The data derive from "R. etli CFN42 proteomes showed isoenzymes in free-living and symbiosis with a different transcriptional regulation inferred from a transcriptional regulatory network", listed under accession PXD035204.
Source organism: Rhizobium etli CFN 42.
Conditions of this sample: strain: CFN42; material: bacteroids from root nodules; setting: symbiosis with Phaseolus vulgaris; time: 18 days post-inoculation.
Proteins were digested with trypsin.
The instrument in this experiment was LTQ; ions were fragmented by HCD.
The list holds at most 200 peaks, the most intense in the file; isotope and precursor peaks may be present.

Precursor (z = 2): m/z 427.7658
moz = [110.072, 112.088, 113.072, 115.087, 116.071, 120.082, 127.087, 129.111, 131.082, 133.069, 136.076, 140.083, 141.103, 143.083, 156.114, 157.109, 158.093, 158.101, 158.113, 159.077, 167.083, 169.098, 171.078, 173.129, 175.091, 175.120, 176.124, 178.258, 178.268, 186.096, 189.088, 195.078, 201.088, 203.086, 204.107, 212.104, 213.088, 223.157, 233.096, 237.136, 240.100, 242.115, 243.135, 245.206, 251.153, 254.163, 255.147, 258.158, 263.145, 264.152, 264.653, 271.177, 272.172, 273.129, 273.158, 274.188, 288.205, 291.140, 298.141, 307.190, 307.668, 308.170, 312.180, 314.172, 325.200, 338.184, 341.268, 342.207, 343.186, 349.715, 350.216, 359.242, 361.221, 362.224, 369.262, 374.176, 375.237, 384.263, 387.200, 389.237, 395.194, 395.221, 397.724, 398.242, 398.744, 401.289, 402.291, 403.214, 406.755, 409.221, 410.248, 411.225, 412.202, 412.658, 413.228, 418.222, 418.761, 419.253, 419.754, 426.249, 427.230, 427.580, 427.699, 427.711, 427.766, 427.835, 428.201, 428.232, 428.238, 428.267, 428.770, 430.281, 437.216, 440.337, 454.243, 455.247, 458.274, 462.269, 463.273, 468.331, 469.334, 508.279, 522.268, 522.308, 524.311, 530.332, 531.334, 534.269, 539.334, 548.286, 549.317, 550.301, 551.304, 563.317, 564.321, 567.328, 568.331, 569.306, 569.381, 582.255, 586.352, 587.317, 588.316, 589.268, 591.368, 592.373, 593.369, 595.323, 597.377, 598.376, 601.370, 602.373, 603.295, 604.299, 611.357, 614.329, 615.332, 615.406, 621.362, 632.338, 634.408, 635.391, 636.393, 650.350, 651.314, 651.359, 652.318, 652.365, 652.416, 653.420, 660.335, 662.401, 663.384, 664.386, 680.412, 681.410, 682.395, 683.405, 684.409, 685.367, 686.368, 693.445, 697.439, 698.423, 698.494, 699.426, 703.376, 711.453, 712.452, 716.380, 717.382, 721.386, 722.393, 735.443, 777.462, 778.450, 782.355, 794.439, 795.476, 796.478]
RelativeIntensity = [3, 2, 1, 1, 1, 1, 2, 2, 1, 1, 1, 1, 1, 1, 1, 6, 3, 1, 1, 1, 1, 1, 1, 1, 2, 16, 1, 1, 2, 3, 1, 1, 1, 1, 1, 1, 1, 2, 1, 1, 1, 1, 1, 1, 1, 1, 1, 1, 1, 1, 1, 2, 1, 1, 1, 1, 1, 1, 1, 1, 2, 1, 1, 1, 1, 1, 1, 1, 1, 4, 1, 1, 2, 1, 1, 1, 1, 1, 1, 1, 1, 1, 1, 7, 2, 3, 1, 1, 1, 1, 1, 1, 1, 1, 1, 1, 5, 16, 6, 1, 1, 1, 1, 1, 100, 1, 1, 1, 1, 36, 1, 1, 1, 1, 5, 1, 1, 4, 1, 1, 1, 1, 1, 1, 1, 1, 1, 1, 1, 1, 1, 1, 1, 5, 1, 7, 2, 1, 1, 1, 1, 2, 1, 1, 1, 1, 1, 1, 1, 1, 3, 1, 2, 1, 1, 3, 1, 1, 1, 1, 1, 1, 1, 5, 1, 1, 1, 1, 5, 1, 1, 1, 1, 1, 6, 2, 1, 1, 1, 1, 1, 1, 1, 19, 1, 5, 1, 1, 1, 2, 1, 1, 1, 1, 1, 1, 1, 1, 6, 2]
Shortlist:
1. RPAELLR (very high, 99%)
Elemental formula: C37H67N13O10 | Share of listed intensity explained: 60% | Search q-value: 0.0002 | Organism: Rhizobium etli | Neutral mass: 853.517 Da | Residues whose order the peaks leave open: none
What each peak is: 112.088 (immonium R-NH3), 141.103 (internal PA-CO), 157.109 (y1-H2O), 158.093 (y1-NH3), 158.113 (y1-H2O 13C), 169.098 (internal PA), 175.120 (y1), 176.124 (y1 13C), 201.088 (internal AE), 237.136 (b2-NH3), 243.135 (internal EL), 254.163 (b2), 271.177 (y2-NH3), 288.205 (y2), 298.141 (internal PAE), 307.190 (b3-H2O), 314.172 (internal AEL), 325.200 (b3), 349.715 (y6(2+)), 350.216 (y6(2+) 13C), 384.263 (y3-NH3), 401.289 (y3), 402.291 (y3 13C), 411.225 (internal PAEL), 418.761 (prec-H2O(2+)), 419.253 (prec-NH3(2+)), 419.754 (prec-NH3(2+) 13C), 426.249 (a4), 427.766 (prec(2+)), 437.216 (b4-NH3), 454.243 (b4), 455.247 (b4 13C), 524.311 (internal PAELL), 530.332 (y4), 531.334 (y4 13C), 539.334 (a5), 549.317 (b5-H2O), 550.301 (b5-NH3), 551.304 (b5-NH3 13C), 567.328 (b5), 568.331 (b5 13C), 601.370 (y5), 602.373 (y5 13C), 652.416 (a6), 653.420 (a6 13C), 662.401 (b6-H2O), 663.384 (b6-NH3), 664.386 (b6-NH3 13C), 680.412 (b6), 681.410 (b6 13C), 698.423 (y6), 699.426 (y6 13C)